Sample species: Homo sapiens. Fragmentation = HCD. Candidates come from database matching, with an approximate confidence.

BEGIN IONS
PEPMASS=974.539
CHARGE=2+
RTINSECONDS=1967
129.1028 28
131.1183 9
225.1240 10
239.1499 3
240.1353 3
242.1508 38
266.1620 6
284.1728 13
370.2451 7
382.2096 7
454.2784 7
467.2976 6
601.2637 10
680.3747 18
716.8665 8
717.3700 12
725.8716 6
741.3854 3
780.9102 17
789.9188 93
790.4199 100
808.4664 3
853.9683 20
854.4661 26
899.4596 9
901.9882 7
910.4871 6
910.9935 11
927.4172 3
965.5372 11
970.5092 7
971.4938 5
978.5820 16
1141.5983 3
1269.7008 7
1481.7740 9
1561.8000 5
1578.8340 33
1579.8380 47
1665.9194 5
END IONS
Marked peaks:
  129.1028 y1-H2O
  225.1240 b2-NH3
  242.1508 b2
  266.1620 y2-H2O
  284.1728 y2
  370.2451 b3
  454.2784 y4
  467.2976 b4
  601.2637 int(PPYQD)
  680.3747 y6
  741.3854 y13(2+)
  780.9102 y14-H2O(2+)
  789.9188 y14(2+)
  790.4199 y14(2+) M+1
  808.4664 y7
  853.9683 y15(2+)
  854.4661 y15(2+) M+1
  965.5372 precursor-H2O(2+)
  970.5092 b8
  978.5820 y9
  1481.7740 y13
  1561.8000 y14-NH3
  1578.8340 y14
  1579.8380 y14 M+1
Leading candidate: LQKPPYQDGLKPEGIHK (confidence 0.99)
PTMs: none | Elemental formula: C89H142N24O25 | Bonds covered: 8 of 16 | From protein: Calreticulin-3 (CALR3, Q96L12) | Residues: 256-272 | Species: Homo sapiens